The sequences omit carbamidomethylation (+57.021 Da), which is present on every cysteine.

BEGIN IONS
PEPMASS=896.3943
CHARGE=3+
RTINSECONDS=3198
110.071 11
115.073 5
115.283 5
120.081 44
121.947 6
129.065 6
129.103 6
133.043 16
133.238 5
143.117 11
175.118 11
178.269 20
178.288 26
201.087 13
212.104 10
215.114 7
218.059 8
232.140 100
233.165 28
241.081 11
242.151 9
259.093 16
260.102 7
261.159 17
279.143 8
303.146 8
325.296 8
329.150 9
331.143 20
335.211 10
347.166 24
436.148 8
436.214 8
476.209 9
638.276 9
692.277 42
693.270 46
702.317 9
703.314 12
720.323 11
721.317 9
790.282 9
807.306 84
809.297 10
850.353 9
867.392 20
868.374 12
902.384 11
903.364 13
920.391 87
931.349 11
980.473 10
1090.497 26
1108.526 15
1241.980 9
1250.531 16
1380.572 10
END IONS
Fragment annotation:
120.081  Imm-F
133.043  Imm-C(cam)
175.118  y1
201.087  internal-AE
215.114  y2-NH3
218.059  internal-CG
232.140  y2
233.165  a2
241.081  internal-EE-H2O
242.151  internal-LQ
259.093  internal-EE
261.159  b2
331.143  internal-CGI
347.166  y3
476.209  y4
693.270  y6
720.323  b6-H2O
721.317  b6-NH3
790.282  y7-NH3
807.306  y7
850.353  b7-NH3
867.392  b7
902.384  y8-H2O
903.364  y8-NH3
920.391  y8
980.473  b8
1090.497  y10
1108.526  b9
1250.531  y11
Call: FLNSFEELQAEECGILNGCEN(+0.98)GR
Posterior probability: 0.99
Mods: deamidation on N21 | Molecular formula: C112H171N31O42S2 | Monoisotopic mass: 2686.1639 Da | Share of listed intensity explained: 70% | Cleavages seen: 13 of 22 | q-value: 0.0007 | Neutral mass: 2686.161 Da

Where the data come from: The sample originates from Homo sapiens. Recorded for this sample: material: conditioned medium; strain: follower subpopulation. Digestion protease: trypsin. Instrument = Thermo Orbitrap Fusion Lumos Tribrid; fragmentation = HCD.